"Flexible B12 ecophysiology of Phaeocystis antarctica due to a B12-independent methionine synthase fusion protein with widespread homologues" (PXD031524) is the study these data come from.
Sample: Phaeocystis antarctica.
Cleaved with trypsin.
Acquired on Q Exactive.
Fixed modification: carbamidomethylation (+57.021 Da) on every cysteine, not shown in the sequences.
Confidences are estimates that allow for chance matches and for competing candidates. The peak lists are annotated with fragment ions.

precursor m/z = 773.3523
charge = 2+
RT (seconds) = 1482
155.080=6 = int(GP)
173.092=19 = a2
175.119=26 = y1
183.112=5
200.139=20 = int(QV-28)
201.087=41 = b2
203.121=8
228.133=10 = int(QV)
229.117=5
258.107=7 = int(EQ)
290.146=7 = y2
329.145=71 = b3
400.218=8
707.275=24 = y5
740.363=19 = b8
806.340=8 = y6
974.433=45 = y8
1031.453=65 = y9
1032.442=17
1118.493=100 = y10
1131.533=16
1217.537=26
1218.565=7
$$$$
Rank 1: AEQVSGPAVCQEDR
Chance of being right: 99%
Other contenders: none
Modifications: only the fixed ones
Theoretical neutral mass: 1544.6889 Da
Precursor mass error: +0.7 ppm
Backbone bonds with an ion: 9 of 13
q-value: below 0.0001
Protein match: CSD domain-containing protein (PANT1444_LOCUS5239, A0A7S0E9A9)
Observed mass: 1544.690 Da
Order not fixed by the main ion series: A1-E2, P7-A8, C10-E12